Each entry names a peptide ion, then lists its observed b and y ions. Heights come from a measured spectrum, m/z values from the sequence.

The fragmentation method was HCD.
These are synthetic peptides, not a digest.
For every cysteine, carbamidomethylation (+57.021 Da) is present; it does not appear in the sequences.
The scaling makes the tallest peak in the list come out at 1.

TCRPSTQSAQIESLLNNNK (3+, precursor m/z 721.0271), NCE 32
131.081(0.048) <y2(2+)>
147.113(0.118) <y1>
261.156(0.185) <y2>
262.086(0.088) <b2>
352.163(0.041) <b6(2+)>
375.199(0.272) <y3>
416.193(0.175) <b7(2+)>
418.187(0.322) <b3>
459.709(0.389) <b8(2+)>
489.242(0.740) <y4>
495.227(0.417) <b9(2+)>
559.256(0.647) <b10(2+)>
602.326(0.677) <y5>
615.798(0.185) <b11(2+)>
703.319(0.227) <b6>
723.836(0.067) <b13(2+)>
802.442(0.879) <y7>
831.378(0.389) <b7>
918.410(0.235) <b8>
931.484(1.000) <y8>
950.498(0.044) <y17(2+)>
989.447(0.680) <b9>
1044.568(0.524) <y9>
1117.505(0.781) <b10>
1172.627(0.142) <y10>
1230.590(0.109) <b11>
1243.664(0.047) <y11>

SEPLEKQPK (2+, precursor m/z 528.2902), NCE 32
147.113(0.020) <y1>
217.082(0.143) <b2>
244.166(0.070) <y2>
314.135(0.011) <b3>
371.727(0.018) <y6(2+)>
372.224(0.025) <y3>
420.253(1.000) <y7(2+)>
427.219(0.004) <b4>
484.774(0.006) <y8(2+)>
500.319(0.044) <y4>
556.261(0.004) <b5>
629.362(0.122) <y5>
684.356(0.003) <b6>
742.446(0.088) <y6>
812.415(0.013) <b7>
839.499(0.248) <y7>

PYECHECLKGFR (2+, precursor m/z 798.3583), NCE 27
175.119(0.180) <y1>
261.123(0.380) <b2>
322.187(0.061) <y2>
379.209(0.594) <y3>
390.166(0.378) <b3>
507.304(0.245) <y4>
523.764(0.200) <y8(2+)>
550.197(0.188) <b4>
603.779(0.523) <y9(2+)>
620.388(0.148) <y5>
668.300(1.000) <y10(2+)>
687.255(0.245) <b5>
749.832(0.971) <y11(2+)>
780.419(0.462) <y6>
816.298(0.289) <b6>
909.461(0.559) <y7>
976.329(0.091) <b7>
1046.520(0.631) <y8>
1089.413(0.198) <b8>
1206.551(0.543) <y9>
1217.508(0.197) <b9>
1335.593(0.353) <y10>
1421.598(0.088) <b11>
1498.657(0.078) <y11>

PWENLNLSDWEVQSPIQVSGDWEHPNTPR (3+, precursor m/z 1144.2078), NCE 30
175.119(0.031) <y1>
272.172(0.156) <y2>
284.139(0.365) <b2>
361.191(0.084) <y6(2+)>
373.219(0.066) <y3>
413.182(0.242) <b3>
487.262(0.019) <y4>
527.225(0.183) <b4>
584.315(1.000) <y5>
604.776(0.031) <y10(2+)>
640.309(0.231) <b5>
648.292(0.100) <y11(2+)>
697.826(0.066) <y12(2+)>
721.374(0.306) <y6>
754.352(0.099) <b6>
850.417(0.211) <y7>
866.924(0.182) <y15(2+)>
867.436(0.317) <b7>
910.440(0.142) <y16(2+)>
1024.003(0.024) <y18(2+)>
1036.496(0.214) <y8>
1069.495(0.103) <b9>
1088.525(0.028) <y19(2+)>
1151.523(0.031) <y9>
1208.544(0.154) <y10>
1255.574(0.032) <b10>
1282.594(0.077) <y22(2+)>
1295.576(0.408) <y11>
1339.136(0.029) <y23(2+)>
1384.617(0.081) <b11>
1394.645(0.128) <y12>
1522.703(0.099) <y13>
1732.840(0.069) <y15>